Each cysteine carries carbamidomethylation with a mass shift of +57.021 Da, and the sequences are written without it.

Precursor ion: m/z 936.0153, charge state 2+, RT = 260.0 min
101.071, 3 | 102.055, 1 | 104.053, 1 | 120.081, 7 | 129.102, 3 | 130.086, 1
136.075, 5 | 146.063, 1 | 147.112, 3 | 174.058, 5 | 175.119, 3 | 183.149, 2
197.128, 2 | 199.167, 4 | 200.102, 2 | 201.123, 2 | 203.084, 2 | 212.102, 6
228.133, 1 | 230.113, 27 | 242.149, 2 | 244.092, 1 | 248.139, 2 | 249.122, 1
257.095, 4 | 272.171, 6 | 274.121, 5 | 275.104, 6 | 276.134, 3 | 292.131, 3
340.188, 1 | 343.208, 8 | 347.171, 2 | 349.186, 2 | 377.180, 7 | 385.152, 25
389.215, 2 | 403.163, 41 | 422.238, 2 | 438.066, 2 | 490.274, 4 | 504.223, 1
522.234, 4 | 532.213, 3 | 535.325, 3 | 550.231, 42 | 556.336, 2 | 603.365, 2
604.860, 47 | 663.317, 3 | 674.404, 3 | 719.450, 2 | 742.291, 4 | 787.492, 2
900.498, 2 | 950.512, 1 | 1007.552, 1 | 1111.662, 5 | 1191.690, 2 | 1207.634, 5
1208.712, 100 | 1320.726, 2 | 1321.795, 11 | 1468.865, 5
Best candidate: [Acetyl]-MTQFLPPNLLALFAPR (0.99)
Mods: acetylation on the N-terminus | Formula: C89H139N21O21S | Monoisotopic mass: 1870.0175 Da | Error: -0.8 ppm | Bond coverage: 12 of 15 | Species: Homo sapiens
Ions assigned: 1208.712 = y11, 604.860 = y11 2+, 550.231 = b4, 403.163 = b3, 230.113 = internal TQ, 385.152 = b3-H2O, 1321.795 = y12, 343.208 = y3, 377.180 = internal TQF, 120.081 = imm. F, 212.102 = internal PN, 275.104 = b2, 272.171 = y2, 174.058 = b1, 1468.865 = y13, 1111.662 = y10, 490.274 = y4, 257.095 = b2-H2O, 522.234 = a4, 175.119 = y1, 535.325 = internal PPNLL, 276.134 = internal QF, 663.317 = b5, 674.404 = y6, 101.071 = imm. Q, 1191.690 = y11-NH3, 603.365 = y5, 556.336 = y10 2+, 422.238 = internal LPPN, 389.215 = internal QFL, 248.139 = internal QF-CO, 228.133 = internal NL, 104.053 = imm. M, 146.063 = a1

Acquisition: Organism: Homo sapiens. The proteins were cleaved with trypsin. Ions fragmented via HCD.